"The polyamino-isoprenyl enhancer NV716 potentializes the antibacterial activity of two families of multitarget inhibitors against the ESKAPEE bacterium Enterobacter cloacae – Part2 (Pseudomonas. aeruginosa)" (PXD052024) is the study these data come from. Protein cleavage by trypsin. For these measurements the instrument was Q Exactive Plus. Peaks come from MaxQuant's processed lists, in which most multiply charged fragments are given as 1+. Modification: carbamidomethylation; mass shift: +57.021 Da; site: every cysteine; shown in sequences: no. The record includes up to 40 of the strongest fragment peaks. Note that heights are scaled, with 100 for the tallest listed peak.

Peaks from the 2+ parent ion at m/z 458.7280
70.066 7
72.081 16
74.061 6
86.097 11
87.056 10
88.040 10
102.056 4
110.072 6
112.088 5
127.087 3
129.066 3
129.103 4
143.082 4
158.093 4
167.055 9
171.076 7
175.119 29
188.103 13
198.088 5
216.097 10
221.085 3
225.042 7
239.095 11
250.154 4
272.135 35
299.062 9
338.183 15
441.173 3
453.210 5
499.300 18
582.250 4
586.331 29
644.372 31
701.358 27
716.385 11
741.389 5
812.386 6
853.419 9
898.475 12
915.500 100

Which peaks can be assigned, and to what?
70.07 immonium P
74.06 immonium T
86.10 immonium L/I
87.06 a1
88.04 immonium D
112.09 immonium R-17
158.09 y1-17
175.12 y1
188.10 a2
198.09 b2-18
216.10 b2
250.15 y4^2
272.14 y2-17
499.30 y4
586.33 y5
701.36 y6

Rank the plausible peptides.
{"NTDSPINR": "confident"}